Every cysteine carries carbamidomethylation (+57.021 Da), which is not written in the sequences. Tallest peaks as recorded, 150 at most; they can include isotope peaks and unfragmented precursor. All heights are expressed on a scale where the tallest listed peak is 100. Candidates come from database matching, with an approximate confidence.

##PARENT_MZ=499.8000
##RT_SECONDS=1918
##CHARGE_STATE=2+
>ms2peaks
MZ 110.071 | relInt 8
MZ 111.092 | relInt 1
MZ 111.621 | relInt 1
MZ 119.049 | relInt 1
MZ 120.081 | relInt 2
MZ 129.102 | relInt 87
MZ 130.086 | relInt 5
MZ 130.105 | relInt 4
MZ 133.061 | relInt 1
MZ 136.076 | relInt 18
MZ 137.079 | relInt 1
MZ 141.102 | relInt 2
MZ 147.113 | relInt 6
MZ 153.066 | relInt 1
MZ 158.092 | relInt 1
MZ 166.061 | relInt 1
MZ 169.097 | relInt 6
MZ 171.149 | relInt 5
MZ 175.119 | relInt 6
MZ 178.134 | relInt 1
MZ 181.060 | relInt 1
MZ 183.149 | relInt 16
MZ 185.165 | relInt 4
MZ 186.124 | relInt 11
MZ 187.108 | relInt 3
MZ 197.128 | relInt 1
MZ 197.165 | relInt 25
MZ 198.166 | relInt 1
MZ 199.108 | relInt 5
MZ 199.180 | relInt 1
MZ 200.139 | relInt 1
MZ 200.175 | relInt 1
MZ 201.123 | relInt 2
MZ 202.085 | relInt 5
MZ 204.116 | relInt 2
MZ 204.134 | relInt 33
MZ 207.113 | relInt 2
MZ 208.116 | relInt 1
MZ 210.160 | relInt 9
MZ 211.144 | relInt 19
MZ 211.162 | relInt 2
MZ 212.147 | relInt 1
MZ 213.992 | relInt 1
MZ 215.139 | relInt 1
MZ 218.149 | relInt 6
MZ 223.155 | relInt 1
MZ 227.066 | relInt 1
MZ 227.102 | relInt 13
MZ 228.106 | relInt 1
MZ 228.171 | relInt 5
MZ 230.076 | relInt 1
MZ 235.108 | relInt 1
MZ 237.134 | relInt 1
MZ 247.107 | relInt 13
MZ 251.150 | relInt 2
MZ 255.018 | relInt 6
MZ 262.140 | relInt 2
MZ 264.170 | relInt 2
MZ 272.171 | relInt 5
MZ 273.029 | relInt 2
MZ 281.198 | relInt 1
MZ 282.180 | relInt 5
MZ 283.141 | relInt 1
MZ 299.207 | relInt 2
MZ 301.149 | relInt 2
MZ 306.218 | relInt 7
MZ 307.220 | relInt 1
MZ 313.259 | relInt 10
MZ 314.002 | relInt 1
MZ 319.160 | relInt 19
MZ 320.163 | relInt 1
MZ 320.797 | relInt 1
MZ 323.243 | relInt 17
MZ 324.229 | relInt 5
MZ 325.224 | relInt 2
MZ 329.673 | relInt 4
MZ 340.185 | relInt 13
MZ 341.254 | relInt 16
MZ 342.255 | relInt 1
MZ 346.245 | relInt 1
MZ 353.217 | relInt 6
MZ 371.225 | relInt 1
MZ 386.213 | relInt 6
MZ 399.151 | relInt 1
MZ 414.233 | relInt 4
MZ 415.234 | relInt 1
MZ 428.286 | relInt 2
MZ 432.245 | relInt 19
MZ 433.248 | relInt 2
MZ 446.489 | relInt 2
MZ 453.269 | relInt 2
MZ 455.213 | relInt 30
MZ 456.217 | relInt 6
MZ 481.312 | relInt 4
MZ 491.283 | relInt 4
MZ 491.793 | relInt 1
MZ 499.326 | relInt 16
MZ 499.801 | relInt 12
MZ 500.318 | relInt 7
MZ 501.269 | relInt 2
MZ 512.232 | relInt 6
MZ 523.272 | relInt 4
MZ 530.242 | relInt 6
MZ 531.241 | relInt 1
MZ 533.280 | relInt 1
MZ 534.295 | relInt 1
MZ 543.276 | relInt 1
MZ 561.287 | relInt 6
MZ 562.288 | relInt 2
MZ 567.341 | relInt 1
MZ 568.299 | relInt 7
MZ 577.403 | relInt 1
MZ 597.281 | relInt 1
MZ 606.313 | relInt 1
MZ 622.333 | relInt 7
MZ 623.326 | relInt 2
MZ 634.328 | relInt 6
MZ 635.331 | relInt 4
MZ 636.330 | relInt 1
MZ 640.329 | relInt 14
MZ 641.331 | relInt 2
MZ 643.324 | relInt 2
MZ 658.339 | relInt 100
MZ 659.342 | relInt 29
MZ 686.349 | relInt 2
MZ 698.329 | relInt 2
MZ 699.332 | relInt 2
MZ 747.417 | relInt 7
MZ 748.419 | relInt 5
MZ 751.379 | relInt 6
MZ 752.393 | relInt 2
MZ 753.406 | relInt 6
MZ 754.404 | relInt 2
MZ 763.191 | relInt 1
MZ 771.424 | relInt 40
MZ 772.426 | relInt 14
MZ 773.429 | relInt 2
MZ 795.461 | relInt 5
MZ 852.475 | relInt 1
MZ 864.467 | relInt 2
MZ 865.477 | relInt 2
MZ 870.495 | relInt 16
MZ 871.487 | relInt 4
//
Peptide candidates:
1) KVIPELN[Deamidated]GK - 90%
Chemical formula: C45H79N11O14 | Calculated monoisotopic mass: 997.5808 Da | Precursor error: +4.7 ppm | Source protein: Glyceraldehyde-3-phosphate dehydrogenase (GAPDH, P04406) | Location: 219-227 | Organism: Homo sapiens | Neutral mass: 997.585 Da | Residues the ladder does not order: none
Peak assignments: y1 +K = 147.113 | y2 +G = 204.134 | y3 +N[Deamidated] = 319.160 | y4 +L = 432.245 | y5 +E = 561.287 | y6 +P = 658.339 | y6++ = 329.673 | y7 +I = 771.424 | y7++ = 386.213 | y8 +V = 870.495 | b2 +KV = 228.171 | b3 +I = 341.254 | b7 = 795.461 | b8 +G = 852.475 | y1-H2O = 129.102 | y1-NH3 = 130.086 | y2-H2O = 186.124 | y2-NH3 = 187.108 | y3-H2O = 301.149 | y4-H2O = 414.233 | y5-H2O = 543.276 | y6-H2O = 640.329 | y7-H2O = 753.406 | b2-H2O = 210.160 | b2-NH3 = 211.144 | b3-H2O = 323.243 | b3-NH3 = 324.229 | a2 = 200.175 | a3 = 313.259 | precursor-NH3++ = 491.283 | precursor++ = 499.801 | PE-CO internal = 199.108 | PE internal = 227.102 | IPE internal = 340.185 | IPEL internal = 453.269 | PELN[Deamidated] internal = 455.213 | PELN[Deamidated]G internal = 512.232 | y1-H2O isotope = 130.105 | b2-H2O isotope = 211.162 | b2-NH3 isotope = 212.147 | PE internal isotope = 228.106 | y3 isotope = 320.163 | b3 isotope = 342.255 | y4-H2O isotope = 415.234 | y4 isotope = 433.248 | PELN[Deamidated] internal isotope = 456.217 | y5 isotope = 562.288 | y6-H2O isotope = 641.331 | y6 isotope = 659.342 | y7-H2O isotope = 754.404 | y7 isotope = 772.426 | y7 2nd isotope = 773.429

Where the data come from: The sample originates from Homo sapiens. The fragments were produced by HCD.